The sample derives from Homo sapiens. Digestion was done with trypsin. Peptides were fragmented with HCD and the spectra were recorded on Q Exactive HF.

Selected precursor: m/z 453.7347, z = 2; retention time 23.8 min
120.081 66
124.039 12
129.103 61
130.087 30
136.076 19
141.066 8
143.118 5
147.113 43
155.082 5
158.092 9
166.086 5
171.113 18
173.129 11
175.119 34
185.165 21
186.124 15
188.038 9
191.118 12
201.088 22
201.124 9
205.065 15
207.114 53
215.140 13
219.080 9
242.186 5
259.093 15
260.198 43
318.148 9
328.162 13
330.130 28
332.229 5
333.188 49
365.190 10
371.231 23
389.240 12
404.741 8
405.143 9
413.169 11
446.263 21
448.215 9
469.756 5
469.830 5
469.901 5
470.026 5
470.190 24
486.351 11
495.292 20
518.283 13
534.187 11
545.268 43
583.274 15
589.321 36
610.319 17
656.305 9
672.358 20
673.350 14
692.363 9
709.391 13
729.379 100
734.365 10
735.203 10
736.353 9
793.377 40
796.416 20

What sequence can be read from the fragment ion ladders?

For precursor m/z 453.7347 and charge 2+: neutral mass 905.455 Da.

The y series goes from the C-terminus, and its starting value is water plus a proton (19.018):
y1 147.113: +128.095 = K
y2 260.198: +113.085 = L/I
y3 389.240: +129.042 = E
y4 518.283: +129.043 = E
y5 589.321: +71.038 = A
y6 736.353: +147.032 = M(+15.99)
y7 793.377: +57.024 = G
Gap from the last y ion to MH+: 113.09 = L/I

b ladder, read from the N-terminal end, beginning with a proton (1.007):
b2 171.113: +170.106 = a gap that fits A + V, or G + L/I (order open)
b3 318.148: +147.035 = M(+15.99)

Match = IGM[+15.9949]AEEIK, mass (calc.) = 905.453 Da. Note that the steps do not separate L from I.

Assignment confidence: 99%
Fragment annotation: y(1)+ = 147.11; y(2)+ = 260.20; y(3)+ = 389.24; y(4)+ = 518.28; y(5)+ = 589.32; y(6)+ = 736.35; y(7)+ = 793.38; b(2)+ = 171.11; b(3)+ = 318.15; y(1)-H2O+ = 129.10; y(1)-NH3+ = 130.09; y(2)-H2O+ = 242.19; y(3)-H2O+ = 371.23; y(6)-CH4SO+ = 672.36; y(7)-CH4SO+ = 729.38; b(6)-CH4SO+ = 583.27; a(2)+ = 143.12; int. AEE = 330.13; int. GM[+15.9949]AE = 405.14